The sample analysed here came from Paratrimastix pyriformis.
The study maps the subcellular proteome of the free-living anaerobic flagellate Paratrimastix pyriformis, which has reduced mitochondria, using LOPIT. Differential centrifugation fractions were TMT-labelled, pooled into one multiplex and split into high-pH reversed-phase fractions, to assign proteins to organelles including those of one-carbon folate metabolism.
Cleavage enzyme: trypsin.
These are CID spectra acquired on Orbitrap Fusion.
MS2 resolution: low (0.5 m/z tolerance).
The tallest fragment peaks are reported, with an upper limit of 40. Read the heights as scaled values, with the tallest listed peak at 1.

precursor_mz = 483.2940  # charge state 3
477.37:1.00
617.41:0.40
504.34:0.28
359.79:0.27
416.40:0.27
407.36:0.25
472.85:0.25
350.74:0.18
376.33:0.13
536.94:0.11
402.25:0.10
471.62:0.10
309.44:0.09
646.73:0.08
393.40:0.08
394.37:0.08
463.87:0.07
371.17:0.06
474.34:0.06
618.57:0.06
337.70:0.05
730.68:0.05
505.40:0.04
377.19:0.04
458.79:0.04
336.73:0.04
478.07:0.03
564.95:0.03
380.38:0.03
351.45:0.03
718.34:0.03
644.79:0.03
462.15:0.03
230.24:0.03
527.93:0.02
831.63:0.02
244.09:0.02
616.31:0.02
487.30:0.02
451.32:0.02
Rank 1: (+229.16)-SYHTILQK(+229.16), 99%
Formula: C61[13C]8H112N14[15N]2O17; Precursor mass error: +0.1 ppm; Matched intensity: 74%; Bonds covered: 3 of 7; Protein: Niemann-Pick type protein 1B (PAPYR_1949, A0ABQ8UVJ2); Residues: 1061-1068; Taxon: Paratrimastix pyriformis; Measured neutral mass: 1446.860 Da
What each peak is: 309.44 = b(3)(2+) or y(3)(2+), 350.74 = b(4)-18(2+), 359.79 = b(4)(2+), 376.33 = y(1), 377.19 = y(1)+i, 407.36 = b(5)-18(2+) or y(5)-18(2+), 416.40 = b(5)(2+) or y(5)(2+), 472.85 = b(6)(2+), 477.37 = parent-18(3+), 504.34 = y(2), 505.40 = y(2)+i, 536.94 = b(7)(2+), 617.41 = b(3) or y(3), 718.34 = b(4), 730.68 = y(4)